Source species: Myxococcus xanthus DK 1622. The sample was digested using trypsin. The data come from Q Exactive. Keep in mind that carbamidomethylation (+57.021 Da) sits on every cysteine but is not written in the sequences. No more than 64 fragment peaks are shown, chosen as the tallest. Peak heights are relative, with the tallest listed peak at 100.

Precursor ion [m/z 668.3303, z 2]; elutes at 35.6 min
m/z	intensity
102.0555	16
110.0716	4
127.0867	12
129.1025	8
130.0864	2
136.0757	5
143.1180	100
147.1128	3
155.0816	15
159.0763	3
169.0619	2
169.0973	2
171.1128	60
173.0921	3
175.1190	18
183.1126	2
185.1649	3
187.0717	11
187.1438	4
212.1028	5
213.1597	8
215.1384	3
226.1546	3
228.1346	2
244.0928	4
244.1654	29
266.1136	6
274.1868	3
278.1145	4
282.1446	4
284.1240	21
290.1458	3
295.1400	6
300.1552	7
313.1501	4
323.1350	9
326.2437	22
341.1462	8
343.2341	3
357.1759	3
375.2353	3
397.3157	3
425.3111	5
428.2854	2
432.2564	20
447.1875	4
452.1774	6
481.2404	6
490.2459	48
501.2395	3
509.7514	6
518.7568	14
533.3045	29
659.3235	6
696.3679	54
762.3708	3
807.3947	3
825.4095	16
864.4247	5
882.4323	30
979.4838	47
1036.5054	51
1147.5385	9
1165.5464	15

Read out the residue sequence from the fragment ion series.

Precursor m/z 668.3303 at 2+ works out to 1334.646 Da neutral mass.

y series read C-terminus first; origin at water plus a proton (19.018):
y1 175.1190: +156.1012 = R
y2 274.1868: +99.0678 = V
y3 375.2353: +101.0485 = T
y4 432.2564: +57.0211 = G
y5 533.3045: +101.0481 = T
y6 696.3679: +163.0634 = Y
y7 825.4095: +129.0416 = E
y8 882.4323: +57.0228 = G
y9 979.4838: +97.0515 = P
y10 1036.5054: +57.0216 = G
y11 1165.5464: +129.0410 = E
What remains between the final y ion and the whole peptide (MH+)? 170.11 = perhaps A + V, or G + L/I (order unknown)

The b-ion series, read from the N-terminus, with a start of 1.007 (one proton):
b2 171.1128: +170.1055 = perhaps A + V, or G + L/I (order unknown)
b3 300.1552: +129.0424 = E
b4 357.1759: +57.0207 = G

Together the steps give <170.1055>EGPGEYTGTVR, with each open stretch written as its mass.

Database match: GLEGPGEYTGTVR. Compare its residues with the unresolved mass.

170.1055 Da is GL, whose residues add up to 170.106.
Whole peptide: calculated 1334.647 Da, measured 1334.646.

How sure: 99%
Peaks accounted for:
| m/z | ion |
|---|---|
| 175.1190 | y1 |
| 274.1868 | y2 |
| 375.2353 | y3 |
| 432.2564 | y4 |
| 533.3045 | y5 |
| 696.3679 | y6 |
| 825.4095 | y7 |
| 882.4323 | y8 |
| 979.4838 | y9 |
| 490.2459 | y9^2 |
| 1036.5054 | y10 |
| 518.7568 | y10^2 |
| 1165.5464 | y11 |
| 171.1128 | b2 |
| 300.1552 | b3 |
| 357.1759 | b4 |
| 807.3947 | y7-H2O |
| 864.4247 | y8-H2O |
| 481.2404 | y9-H2O^2 |
| 509.7514 | y10-H2O^2 |
| 1147.5385 | y11-H2O |
| 282.1446 | b3-H2O |
| 143.1180 | a2 |
| 659.3235 | prec-H2O^2 |
| 127.0867 | int. GP-CO |
| 155.0816 | int. GP |
| 159.0763 | int. TG |
| 169.0619 | int. EG-H2O |
| 187.0717 | int. EG |
| 212.1028 | int. GPG |
| 266.1136 | int. EGP-H2O |
| 284.1240 | int. EGP |
| 341.1462 | int. EGPG |
| 447.1875 | int. PGEY |
| 102.0555 | imm(E) |
| 136.0757 | imm(Y) |